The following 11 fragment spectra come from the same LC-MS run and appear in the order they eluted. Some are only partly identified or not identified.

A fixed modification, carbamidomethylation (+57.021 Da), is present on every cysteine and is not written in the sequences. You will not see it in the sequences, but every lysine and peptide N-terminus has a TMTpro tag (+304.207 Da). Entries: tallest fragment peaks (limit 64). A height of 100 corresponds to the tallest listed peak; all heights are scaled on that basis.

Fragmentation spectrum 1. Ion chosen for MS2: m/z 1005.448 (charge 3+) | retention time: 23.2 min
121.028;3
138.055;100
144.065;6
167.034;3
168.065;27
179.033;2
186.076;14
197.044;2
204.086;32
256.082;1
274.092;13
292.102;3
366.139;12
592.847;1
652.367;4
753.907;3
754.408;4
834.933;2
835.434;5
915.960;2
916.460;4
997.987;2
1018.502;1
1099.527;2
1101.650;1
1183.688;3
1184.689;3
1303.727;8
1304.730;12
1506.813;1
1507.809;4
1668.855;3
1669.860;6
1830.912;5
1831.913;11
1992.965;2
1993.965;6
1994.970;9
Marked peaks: none
ID: none found

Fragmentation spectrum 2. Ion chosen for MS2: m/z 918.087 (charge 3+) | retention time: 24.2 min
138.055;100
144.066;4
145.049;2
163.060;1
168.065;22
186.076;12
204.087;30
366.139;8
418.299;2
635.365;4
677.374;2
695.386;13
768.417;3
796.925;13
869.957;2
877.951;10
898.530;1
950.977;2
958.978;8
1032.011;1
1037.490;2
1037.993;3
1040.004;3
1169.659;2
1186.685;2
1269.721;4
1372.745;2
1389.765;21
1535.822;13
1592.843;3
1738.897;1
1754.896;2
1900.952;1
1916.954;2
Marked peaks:
m/z 418.299: b1 +I
m/z 898.530: b5
m/z 138.055: oxonium HexNAc fragment
m/z 144.066: oxonium HexNAc fragment
m/z 168.065: oxonium HexNAc-2H2O
m/z 186.076: oxonium HexNAc-H2O
m/z 204.087: oxonium HexNAc
m/z 366.139: oxonium HexHexNAc
m/z 695.386: Y1^2
m/z 768.417: Y1+Fuc^2
m/z 796.925: Y2^2
m/z 869.957: Y2+Fuc^2
m/z 877.951: Y3^2
m/z 958.978: Y4^2
m/z 1040.004: Y5^2
m/z 1186.685: Y0
m/z 1389.765: Y1
m/z 1535.822: Y1+Fuc
m/z 1592.843: Y2
m/z 1738.897: Y2+Fuc
m/z 1754.896: Y3
m/z 1916.954: Y4
ID: ITLHEN(HexNAc3Hex5Fuc1)R (very likely)

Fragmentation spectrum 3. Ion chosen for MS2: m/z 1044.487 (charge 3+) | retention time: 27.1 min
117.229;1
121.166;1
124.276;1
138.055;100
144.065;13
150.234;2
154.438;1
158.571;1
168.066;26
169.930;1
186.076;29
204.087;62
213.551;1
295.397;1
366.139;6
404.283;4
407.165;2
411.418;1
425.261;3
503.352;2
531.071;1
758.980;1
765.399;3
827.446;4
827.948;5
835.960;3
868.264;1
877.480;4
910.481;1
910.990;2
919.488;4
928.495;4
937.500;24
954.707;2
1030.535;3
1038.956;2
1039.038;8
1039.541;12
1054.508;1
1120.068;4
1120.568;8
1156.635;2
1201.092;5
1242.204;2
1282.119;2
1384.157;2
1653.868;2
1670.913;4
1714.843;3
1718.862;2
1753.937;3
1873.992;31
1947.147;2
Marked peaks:
m/z 425.261: y3 +HLR
m/z 765.399: y7
m/z 404.283: b1 +V
m/z 503.352: b2 +V
m/z 138.055: oxonium HexNAc fragment
m/z 144.065: oxonium HexNAc fragment
m/z 168.066: oxonium HexNAc-2H2O
m/z 186.076: oxonium HexNAc-H2O
m/z 204.087: oxonium HexNAc
m/z 366.139: oxonium HexHexNAc
m/z 835.960: Y0^2
m/z 937.500: Y1^2
m/z 1039.038: Y2^2
m/z 1120.068: Y3^2
m/z 1201.092: Y4^2
m/z 1282.119: Y5^2
m/z 1670.913: Y0
m/z 1873.992: Y1
m/z 1039.541: Y2^2 M+1
m/z 1120.568: Y3^2 M+1
ID: VVN(HexNAc4Hex4)STTGPGEHLR (very likely)

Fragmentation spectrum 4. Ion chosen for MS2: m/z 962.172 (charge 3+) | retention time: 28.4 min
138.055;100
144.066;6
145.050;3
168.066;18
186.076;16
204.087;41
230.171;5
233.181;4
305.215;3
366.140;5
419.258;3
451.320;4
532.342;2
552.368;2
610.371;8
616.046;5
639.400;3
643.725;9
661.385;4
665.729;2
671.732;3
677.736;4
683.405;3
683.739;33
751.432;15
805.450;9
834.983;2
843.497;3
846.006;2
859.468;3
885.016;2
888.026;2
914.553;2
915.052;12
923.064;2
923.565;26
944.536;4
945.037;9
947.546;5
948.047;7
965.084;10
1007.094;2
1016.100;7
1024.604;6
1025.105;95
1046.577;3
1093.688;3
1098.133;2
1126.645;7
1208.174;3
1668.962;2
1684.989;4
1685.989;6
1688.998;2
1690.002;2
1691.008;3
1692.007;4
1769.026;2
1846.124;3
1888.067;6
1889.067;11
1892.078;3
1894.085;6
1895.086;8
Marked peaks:
m/z 451.320: y1 +K
m/z 552.368: y2 +T
m/z 639.400: y3 +S
m/z 419.258: b1 +N
m/z 532.342: b2 +L
m/z 661.385: b3 +E
m/z 1093.688: b4 +K
m/z 138.055: oxonium HexNAc fragment
m/z 144.066: oxonium HexNAc fragment
m/z 168.066: oxonium HexNAc-2H2O
m/z 186.076: oxonium HexNAc-H2O
m/z 204.087: oxonium HexNAc
m/z 366.140: oxonium HexHexNAc
m/z 616.046: Y0^3
m/z 683.739: Y1^3
m/z 751.432: Y2^3
m/z 805.450: Y3^3
m/z 859.468: Y4^3
m/z 923.565: Y0^2
m/z 1025.105: Y1^2
m/z 1098.133: Y1+Fuc^2
m/z 1126.645: Y2^2
m/z 1846.124: Y0
m/z 305.215: intact tag
ID: NLEKN(HexNAc2Hex3Fuc1)STK (very likely)

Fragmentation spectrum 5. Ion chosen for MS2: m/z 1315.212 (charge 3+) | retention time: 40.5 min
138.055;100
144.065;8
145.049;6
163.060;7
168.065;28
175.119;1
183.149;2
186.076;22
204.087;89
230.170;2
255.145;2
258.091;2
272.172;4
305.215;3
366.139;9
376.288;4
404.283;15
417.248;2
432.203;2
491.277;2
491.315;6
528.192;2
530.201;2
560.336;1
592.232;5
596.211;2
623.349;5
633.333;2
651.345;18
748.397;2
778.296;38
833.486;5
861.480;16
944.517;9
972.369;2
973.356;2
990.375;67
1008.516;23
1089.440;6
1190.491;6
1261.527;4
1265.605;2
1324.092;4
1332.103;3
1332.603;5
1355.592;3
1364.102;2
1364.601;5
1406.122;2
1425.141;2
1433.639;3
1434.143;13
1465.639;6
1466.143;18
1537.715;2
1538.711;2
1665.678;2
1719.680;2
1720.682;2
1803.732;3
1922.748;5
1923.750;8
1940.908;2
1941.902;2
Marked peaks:
m/z 175.119: y1 +R
m/z 272.172: y2 +P
m/z 432.203: y3 +C
m/z 592.232: y4 +C
m/z 778.296: y6 +GE
m/z 990.375: y8 +PD
m/z 1089.440: y9 +V
m/z 1190.491: y10 +T
m/z 1261.527: y11 +A
m/z 1719.680: y15
m/z 404.283: b1 +V
m/z 491.315: b2 +S
m/z 651.345: b3 +C
m/z 748.397: b4 +P
m/z 861.480: b5 +I
m/z 1008.516: b6 +M(ox)
m/z 1265.605: b8 +PC
m/z 1537.715: b11 +SNA
m/z 255.145: y2-NH3
m/z 972.369: y8-H2O
m/z 973.356: y8-NH3
m/z 633.333: b3-H2O
m/z 944.517: b6-CH4SO
m/z 376.288: a1
m/z 623.349: a3
m/z 833.486: a5
m/z 138.055: oxonium HexNAc fragment
m/z 144.065: oxonium HexNAc fragment
m/z 168.065: oxonium HexNAc-2H2O
m/z 186.076: oxonium HexNAc-H2O
m/z 204.087: oxonium HexNAc
m/z 366.139: oxonium HexHexNAc
m/z 528.192: oxonium Hex2HexNAc
m/z 1364.102: Y0^2
m/z 1465.639: Y1^2
m/z 258.091: internal CP
m/z 530.201: internal PCSNA
m/z 305.215: intact tag
m/z 1364.601: Y0^2 M+1
m/z 1466.143: Y1^2 M+1
m/z 1538.711: b11 M+1
m/z 1720.682: y15 M+1
ID: VSCPIM(ox)PCSN(HexNAc2Hex5)ATVPDGECCPR (very likely)

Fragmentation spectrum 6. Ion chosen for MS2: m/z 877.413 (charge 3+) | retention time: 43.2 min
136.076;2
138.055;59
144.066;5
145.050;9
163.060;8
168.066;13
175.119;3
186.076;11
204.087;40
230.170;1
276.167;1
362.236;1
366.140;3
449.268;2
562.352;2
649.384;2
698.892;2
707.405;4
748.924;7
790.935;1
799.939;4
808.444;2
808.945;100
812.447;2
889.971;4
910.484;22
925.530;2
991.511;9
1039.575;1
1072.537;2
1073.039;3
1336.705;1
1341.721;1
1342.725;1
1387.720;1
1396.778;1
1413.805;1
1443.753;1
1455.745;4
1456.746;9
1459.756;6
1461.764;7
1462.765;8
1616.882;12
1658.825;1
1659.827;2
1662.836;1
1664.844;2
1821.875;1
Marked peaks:
m/z 175.119: y1 +R
m/z 276.167: y2 +T
m/z 362.236: b1 +G
m/z 449.268: b2 +S
m/z 562.352: b3 +L
m/z 649.384: b4 +S
m/z 812.447: b5 +Y
m/z 925.530: b6 +L
m/z 1039.575: b7 +N
m/z 138.055: oxonium HexNAc fragment
m/z 144.066: oxonium HexNAc fragment
m/z 168.066: oxonium HexNAc-2H2O
m/z 186.076: oxonium HexNAc-H2O
m/z 204.087: oxonium HexNAc
m/z 366.140: oxonium HexHexNAc
m/z 707.405: Y0^2
m/z 808.945: Y1^2
m/z 910.484: Y2^2
m/z 991.511: Y3^2
m/z 1072.537: Y4^2
m/z 1413.805: Y0
m/z 1616.882: Y1
m/z 136.076: immonium Y
m/z 1073.039: Y4^2 M+1
ID: GSLSYLN(HexNAc2Hex5)VTR (very likely)

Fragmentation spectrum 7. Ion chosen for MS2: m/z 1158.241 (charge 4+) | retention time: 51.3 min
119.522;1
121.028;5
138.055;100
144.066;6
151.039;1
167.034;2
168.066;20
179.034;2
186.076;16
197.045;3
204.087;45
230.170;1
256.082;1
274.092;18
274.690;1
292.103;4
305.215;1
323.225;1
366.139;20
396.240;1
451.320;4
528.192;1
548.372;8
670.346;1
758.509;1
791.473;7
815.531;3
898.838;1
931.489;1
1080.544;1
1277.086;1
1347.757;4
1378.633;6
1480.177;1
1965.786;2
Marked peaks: none
ID: no peptide assigned

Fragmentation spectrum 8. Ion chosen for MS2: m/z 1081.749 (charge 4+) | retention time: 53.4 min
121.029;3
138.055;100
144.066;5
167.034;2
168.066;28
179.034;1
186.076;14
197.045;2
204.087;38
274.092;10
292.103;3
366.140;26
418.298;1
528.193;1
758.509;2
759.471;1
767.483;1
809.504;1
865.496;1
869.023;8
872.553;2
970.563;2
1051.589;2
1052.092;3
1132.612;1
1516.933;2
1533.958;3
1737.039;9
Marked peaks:
m/z 418.298: b1 +L
m/z 758.509: b4 +LNI
m/z 872.553: b5 +N
m/z 138.055: oxonium HexNAc fragment
m/z 144.066: oxonium HexNAc fragment
m/z 168.066: oxonium HexNAc-2H2O
m/z 186.076: oxonium HexNAc-H2O
m/z 204.087: oxonium HexNAc
m/z 274.092: oxonium NeuAc-H2O
m/z 292.103: oxonium NeuAc
m/z 366.140: oxonium HexHexNAc
m/z 528.193: oxonium Hex2HexNAc
m/z 767.483: Y0^2
m/z 869.023: Y1^2
m/z 970.563: Y2^2
m/z 1051.589: Y3^2
m/z 1132.612: Y4^2
m/z 1533.958: Y0
m/z 1737.039: Y1
m/z 1052.092: Y3^2 M+1
ID: LLNINPNK, glycosylated (about 2790 Da of glycan, composition uncertain) (very likely)

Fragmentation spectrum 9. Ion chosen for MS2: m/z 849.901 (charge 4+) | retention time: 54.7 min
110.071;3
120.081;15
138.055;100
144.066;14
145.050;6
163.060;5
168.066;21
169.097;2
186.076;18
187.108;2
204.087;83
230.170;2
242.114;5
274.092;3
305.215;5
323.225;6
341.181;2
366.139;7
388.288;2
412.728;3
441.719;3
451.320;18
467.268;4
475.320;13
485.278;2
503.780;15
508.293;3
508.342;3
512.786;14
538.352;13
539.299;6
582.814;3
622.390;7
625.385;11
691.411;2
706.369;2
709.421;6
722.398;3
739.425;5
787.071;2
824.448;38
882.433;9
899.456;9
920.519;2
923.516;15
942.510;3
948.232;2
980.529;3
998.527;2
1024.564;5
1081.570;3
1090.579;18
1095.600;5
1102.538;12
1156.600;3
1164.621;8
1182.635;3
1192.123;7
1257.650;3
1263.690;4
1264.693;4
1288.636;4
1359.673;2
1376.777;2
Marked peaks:
m/z 451.320: y1 +K
m/z 538.352: y2 +S
m/z 625.385: y3 +S
m/z 739.425: y4 +N
m/z 899.456: y5 +C
m/z 998.527: y6 +V
m/z 1156.600: y8 +AS
m/z 1257.650: y9 +T
m/z 475.320: b2 +GI
m/z 622.390: b3 +F
m/z 709.421: b4 +S
m/z 824.448: b5 +D
m/z 923.516: b6 +V
m/z 1024.564: b7 +T
m/z 1095.600: b8 +A
m/z 1182.635: b9 +S
m/z 722.398: y4-NH3
m/z 882.433: y5-NH3
m/z 441.719: y5-NH3^2
m/z 691.411: b4-H2O
m/z 1164.621: b9-H2O
m/z 1263.690: b10-H2O
m/z 138.055: oxonium HexNAc fragment
m/z 144.066: oxonium HexNAc fragment
m/z 168.066: oxonium HexNAc-2H2O
m/z 186.076: oxonium HexNAc-H2O
m/z 204.087: oxonium HexNAc
m/z 366.139: oxonium HexHexNAc
m/z 1090.579: Y0^2
m/z 1192.123: Y1^2
m/z 169.097: internal SV-H2O
m/z 187.108: internal SV
m/z 120.081: immonium F
m/z 305.215: intact tag
m/z 1264.693: b10-H2O M+1
ID: GIFSDVTASVCN(HexNAc2Hex5)SSK (very likely)

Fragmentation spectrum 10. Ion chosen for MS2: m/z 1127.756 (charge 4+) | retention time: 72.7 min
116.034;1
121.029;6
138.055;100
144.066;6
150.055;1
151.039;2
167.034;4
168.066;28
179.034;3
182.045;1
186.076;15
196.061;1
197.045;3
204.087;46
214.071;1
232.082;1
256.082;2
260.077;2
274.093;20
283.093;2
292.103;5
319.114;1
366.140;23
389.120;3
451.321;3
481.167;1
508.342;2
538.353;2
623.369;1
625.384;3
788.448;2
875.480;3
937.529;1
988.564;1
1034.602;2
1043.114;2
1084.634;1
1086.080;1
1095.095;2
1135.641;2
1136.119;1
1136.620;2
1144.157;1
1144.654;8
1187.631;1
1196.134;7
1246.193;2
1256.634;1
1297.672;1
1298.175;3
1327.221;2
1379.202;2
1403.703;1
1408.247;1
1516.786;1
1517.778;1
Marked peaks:
m/z 451.321: y1 +K
m/z 538.353: y2 +S
m/z 625.384: y3 +S
m/z 788.448: y4 +Y
m/z 875.480: y5 +S
m/z 988.564: y6 +L
m/z 1135.641: y7 +F
m/z 138.055: oxonium HexNAc fragment
m/z 144.066: oxonium HexNAc fragment
m/z 168.066: oxonium HexNAc-2H2O
m/z 186.076: oxonium HexNAc-H2O
m/z 204.087: oxonium HexNAc
m/z 274.093: oxonium NeuAc-H2O
m/z 292.103: oxonium NeuAc
m/z 366.140: oxonium HexHexNAc
m/z 1196.134: Y1^2
m/z 1297.672: Y2^2
m/z 1298.175: Y2^2 M+1
ID: N(HexNAc6Hex5NeuAc1)ETYQLFLSYSSK (very likely)

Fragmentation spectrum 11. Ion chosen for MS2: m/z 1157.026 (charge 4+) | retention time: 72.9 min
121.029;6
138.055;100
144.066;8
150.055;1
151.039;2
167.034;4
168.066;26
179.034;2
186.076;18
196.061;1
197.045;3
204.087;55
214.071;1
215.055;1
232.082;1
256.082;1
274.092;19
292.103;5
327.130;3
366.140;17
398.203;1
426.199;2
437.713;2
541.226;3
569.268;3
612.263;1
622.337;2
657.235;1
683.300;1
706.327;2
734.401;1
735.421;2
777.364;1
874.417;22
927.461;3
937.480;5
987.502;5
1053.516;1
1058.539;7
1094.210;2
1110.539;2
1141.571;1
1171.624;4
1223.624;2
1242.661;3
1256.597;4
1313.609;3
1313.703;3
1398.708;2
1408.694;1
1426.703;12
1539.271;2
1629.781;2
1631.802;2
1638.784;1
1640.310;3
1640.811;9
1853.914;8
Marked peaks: none
ID: unassigned

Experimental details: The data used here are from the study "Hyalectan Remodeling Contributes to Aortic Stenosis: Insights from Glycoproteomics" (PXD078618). The sample was prepared from Homo sapiens. Experimental condition: material: aortic valve leaflet; extract: guanidine HCl extract, glycopeptide enriched (HILIC-Z); multiplexed groups: control valve, noncalcified and calcified regions of diseased valve, pooled reference. The proteins were cleaved with trypsin. These are HCD spectra acquired on Orbitrap Ascend.